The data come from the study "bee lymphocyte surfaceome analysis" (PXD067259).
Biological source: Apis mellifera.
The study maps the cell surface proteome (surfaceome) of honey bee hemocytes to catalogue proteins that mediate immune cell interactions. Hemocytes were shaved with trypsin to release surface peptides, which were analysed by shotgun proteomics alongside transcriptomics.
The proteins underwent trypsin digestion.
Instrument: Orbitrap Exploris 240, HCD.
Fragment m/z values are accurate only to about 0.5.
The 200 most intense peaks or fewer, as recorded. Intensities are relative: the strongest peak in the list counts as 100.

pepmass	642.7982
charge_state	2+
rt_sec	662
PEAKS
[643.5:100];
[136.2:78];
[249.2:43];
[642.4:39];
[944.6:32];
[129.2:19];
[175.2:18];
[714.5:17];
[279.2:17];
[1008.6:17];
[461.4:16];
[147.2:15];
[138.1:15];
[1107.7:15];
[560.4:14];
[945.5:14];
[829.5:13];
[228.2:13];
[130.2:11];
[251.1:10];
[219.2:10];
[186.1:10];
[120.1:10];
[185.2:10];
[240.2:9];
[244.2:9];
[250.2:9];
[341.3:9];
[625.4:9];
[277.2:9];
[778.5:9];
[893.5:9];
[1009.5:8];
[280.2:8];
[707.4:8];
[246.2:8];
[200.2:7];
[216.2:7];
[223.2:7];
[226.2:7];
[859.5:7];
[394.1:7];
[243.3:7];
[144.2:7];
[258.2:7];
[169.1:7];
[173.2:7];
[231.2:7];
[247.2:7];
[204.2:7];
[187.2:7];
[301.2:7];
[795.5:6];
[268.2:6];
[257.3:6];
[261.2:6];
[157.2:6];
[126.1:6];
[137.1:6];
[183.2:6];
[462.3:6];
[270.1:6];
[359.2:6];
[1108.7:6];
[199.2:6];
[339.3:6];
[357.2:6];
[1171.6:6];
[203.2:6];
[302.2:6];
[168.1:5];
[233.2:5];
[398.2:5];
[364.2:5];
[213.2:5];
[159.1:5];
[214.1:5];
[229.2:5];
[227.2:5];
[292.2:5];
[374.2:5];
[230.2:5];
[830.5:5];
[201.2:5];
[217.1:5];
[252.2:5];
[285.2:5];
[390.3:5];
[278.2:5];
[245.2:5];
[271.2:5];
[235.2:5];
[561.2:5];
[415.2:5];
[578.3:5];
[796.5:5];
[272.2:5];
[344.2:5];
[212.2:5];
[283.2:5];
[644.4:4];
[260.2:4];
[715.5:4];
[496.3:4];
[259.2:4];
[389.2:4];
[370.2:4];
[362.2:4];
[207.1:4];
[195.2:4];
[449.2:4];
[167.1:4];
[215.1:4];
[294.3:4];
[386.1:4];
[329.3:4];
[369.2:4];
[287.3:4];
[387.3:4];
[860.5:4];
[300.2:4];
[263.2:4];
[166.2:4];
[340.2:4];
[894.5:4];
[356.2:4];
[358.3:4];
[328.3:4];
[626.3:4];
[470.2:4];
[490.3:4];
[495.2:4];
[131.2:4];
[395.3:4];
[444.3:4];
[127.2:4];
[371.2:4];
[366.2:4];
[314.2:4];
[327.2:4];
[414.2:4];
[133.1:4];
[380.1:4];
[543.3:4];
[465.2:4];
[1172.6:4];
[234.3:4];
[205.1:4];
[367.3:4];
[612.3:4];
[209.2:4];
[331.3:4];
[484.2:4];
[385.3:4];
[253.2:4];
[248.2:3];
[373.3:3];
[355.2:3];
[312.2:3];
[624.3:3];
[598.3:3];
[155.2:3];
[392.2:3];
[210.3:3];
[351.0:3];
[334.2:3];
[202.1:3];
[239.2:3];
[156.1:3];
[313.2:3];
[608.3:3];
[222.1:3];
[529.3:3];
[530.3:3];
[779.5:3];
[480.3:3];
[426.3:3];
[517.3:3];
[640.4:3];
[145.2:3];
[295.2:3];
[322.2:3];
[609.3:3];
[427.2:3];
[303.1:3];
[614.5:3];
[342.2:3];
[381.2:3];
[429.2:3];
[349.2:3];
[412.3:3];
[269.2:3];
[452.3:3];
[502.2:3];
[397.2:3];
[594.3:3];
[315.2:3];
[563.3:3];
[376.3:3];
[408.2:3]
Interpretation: IYDDAM[Oxidation]VSQAR, probability 99%
Modifications: oxidation on M6; Precursor error: +0.2 ppm; Intensity explained: 20%; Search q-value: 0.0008; Protein: U5 small nuclear ribonucleoprotein 200 kDa helicase (LOC551530, A0A7M7MXH7); Position in protein: 273-283; Measured neutral mass: 1283.582 Da; Residues whose order the peaks leave open: S8-Q9
Annotation:
y_1 175.2
y_2 246.2
y_4 461.4
y_5 560.4
y_6 707.4
y_7 778.5
y_8 893.5
y_9 1008.6
y_10 1171.6
b_2 277.2
b_3 392.2
b_5 578.3
y_2-H2O 228.2
a_2 249.2
imm. Y 136.2
y_4 iso1 462.3
y_7 iso1 779.5
y_8 iso1 894.5
y_9 iso1 1009.5
y_10 iso1 1172.6